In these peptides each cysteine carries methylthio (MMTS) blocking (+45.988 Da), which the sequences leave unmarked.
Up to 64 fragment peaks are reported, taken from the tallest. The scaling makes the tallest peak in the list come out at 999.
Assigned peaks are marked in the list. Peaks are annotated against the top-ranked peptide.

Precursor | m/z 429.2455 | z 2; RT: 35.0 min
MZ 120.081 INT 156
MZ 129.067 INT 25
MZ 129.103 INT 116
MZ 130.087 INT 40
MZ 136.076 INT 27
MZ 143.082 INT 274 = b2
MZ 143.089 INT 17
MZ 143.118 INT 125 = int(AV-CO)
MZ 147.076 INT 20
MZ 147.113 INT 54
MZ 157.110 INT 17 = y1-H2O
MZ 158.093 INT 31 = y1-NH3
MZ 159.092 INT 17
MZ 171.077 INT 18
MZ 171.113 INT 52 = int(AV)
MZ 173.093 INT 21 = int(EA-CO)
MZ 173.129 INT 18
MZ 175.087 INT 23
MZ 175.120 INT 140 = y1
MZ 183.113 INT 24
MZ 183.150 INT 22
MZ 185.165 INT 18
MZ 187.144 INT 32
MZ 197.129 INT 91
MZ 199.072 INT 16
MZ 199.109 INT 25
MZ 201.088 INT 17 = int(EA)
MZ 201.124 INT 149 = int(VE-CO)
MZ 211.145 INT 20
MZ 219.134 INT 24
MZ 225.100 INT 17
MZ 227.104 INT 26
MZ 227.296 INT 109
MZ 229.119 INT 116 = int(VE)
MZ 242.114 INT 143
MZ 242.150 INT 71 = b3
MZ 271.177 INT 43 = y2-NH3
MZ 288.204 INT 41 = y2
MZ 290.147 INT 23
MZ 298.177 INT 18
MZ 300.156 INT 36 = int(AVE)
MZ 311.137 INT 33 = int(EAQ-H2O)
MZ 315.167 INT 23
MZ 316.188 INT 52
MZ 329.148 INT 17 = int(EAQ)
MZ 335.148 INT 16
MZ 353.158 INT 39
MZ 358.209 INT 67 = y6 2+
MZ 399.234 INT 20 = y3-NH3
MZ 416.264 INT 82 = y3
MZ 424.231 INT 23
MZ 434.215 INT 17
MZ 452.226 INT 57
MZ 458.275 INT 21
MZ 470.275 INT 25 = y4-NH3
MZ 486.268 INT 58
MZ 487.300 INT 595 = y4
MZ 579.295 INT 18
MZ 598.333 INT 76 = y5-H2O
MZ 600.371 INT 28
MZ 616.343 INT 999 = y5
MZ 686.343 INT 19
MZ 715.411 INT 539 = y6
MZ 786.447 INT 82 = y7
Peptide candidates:
#1 AAVEAQLR | 99%
Molecular formula: C36H64N12O12 | Precursor error: -0.3 ppm | Share of listed intensity explained: 71% | Backbone bonds with an ion: 7 of 7 | Protein: Remorin (DBP, O80837) | Protein positions: 116-123 | Taxon: Arabidopsis thaliana

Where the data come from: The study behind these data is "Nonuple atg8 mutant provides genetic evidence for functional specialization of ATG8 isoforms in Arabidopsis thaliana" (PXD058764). Sample organism: Arabidopsis thaliana. Conditions of this sample: strain: Col-0; material: seedlings, 7-day-old; extract: streptavidin pull-down of biotinylated proteins, on-bead trypsin digest. Protein digestion was performed with trypsin. Fragmentation by HCD; spectra measured on Orbitrap Exploris 480.